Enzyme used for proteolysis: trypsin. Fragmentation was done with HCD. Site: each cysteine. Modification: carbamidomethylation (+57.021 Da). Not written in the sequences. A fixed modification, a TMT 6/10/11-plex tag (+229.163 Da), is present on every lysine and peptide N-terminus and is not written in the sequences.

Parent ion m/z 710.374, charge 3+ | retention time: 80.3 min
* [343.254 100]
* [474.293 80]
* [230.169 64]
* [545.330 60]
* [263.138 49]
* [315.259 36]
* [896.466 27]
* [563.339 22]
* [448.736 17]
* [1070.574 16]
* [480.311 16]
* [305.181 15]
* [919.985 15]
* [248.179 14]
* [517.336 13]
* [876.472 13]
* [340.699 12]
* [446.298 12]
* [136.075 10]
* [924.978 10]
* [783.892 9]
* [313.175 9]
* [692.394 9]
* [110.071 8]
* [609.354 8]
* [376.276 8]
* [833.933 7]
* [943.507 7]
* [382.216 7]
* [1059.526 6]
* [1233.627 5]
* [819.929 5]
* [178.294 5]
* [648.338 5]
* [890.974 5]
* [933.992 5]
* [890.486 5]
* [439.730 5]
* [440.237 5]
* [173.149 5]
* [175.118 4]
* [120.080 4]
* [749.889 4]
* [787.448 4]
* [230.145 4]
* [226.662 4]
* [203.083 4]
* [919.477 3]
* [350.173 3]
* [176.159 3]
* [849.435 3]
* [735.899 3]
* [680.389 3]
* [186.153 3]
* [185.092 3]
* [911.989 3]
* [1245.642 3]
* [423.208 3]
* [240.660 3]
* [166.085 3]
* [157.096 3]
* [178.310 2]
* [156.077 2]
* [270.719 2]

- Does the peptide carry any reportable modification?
  Modifications to report: none.

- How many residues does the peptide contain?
  Residues: 16.

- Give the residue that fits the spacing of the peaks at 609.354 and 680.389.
  Gap: 71.035 | Match: alanine (A) | Residue mass: 71.037

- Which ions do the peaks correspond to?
  343.254 → b1
230.169 → tag ion
263.138 → y2
315.259 → a1
896.466 → b6
448.736 → b6^2
1070.574 → y9
480.311 → b2
305.181 → b3^2
340.699 → b4^2
136.075 → Imm-Y
924.978 → b14-H2O^2
110.071 → Imm-H
609.354 → b3
833.933 → b12^2
382.216 → b5-H2O^2
1059.526 → b7
1233.627 → y10
933.992 → b14^2
439.730 → b6-H2O^2
440.237 → int(PWR)
120.080 → Imm-F
749.889 → b10^2
787.448 → y7
350.173 → y3
680.389 → b4
185.092 → int(SP)
240.660 → b2^2
166.085 → y1
157.096 → int(SP-CO)

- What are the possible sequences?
  LHEATDYPWRPALSPF
Estimated probability: 99%
Could also be: nothing close

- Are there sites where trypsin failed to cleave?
  The peptide contains none.

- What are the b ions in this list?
  b1, b2, b3, b4, b6, b7, b10, b12 and b14.

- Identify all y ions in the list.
  y1, y2, y3, y7, y9 and y10.

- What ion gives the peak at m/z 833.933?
  The ion observed at m/z 833.933 is b12^2. It represents the first 12 residues (LHEATDYPWRPA), charge 2+.